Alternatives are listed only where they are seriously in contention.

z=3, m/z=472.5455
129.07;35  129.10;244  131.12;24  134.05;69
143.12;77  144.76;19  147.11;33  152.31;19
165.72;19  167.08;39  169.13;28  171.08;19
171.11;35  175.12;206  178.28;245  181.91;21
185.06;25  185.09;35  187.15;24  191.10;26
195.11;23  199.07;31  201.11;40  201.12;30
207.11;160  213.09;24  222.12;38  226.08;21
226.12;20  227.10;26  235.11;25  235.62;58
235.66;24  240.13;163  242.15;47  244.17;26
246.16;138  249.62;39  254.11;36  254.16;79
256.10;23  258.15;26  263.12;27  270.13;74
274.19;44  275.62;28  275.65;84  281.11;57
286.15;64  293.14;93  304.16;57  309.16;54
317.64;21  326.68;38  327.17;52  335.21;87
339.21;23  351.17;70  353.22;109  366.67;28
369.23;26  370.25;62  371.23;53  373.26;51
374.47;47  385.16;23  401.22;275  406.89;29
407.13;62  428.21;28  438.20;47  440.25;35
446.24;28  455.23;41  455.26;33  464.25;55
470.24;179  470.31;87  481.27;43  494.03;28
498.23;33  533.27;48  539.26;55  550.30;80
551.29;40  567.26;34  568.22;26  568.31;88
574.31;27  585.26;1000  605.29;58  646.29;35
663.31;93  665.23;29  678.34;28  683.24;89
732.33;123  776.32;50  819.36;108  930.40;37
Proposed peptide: EKLQSFDS[+79.9663]PER
ID confidence: 99%
Other contenders: nothing close
Calculated mass: 1414.6130 Da | Precursor mass error: +1.2 ppm | Bonds covered: 7 of 10 | Residues the ladder does not order: E1-K2, Q4-F6
What each peak is: y5-H3PO4 at 585.26, y3 at 401.22, y1 at 175.12, y4-H3PO4 at 470.24, b2-H2O at 240.13, int. SF-CO at 207.11, y6-H3PO4 at 732.33, b3-H2O at 353.22, y7-H3PO4 at 819.36, y5-H3PO4++ at 293.14, y5 at 683.24, b5-H2O at 568.31, y2-H2O at 286.15, int. KLQ at 370.25, y4-H3PO4++ at 235.62, y2 at 304.16, b3 at 371.23, int. LQ at 242.15, b4-H2O at 481.27, y3++ at 201.11, y5-H2O at 665.23, y6-H3PO4++ at 366.67, y4 at 568.22, b2 at 258.15, int. PE at 227.10, int. SF at 235.11

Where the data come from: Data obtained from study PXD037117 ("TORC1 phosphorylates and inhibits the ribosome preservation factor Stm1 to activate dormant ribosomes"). Species in the dataset: Saccharomyces cerevisiae and Homo sapiens. Sample details: extract: phosphopeptides (Fe(III)-IMAC enrichment). Source instrument: Orbitrap Fusion Lumos.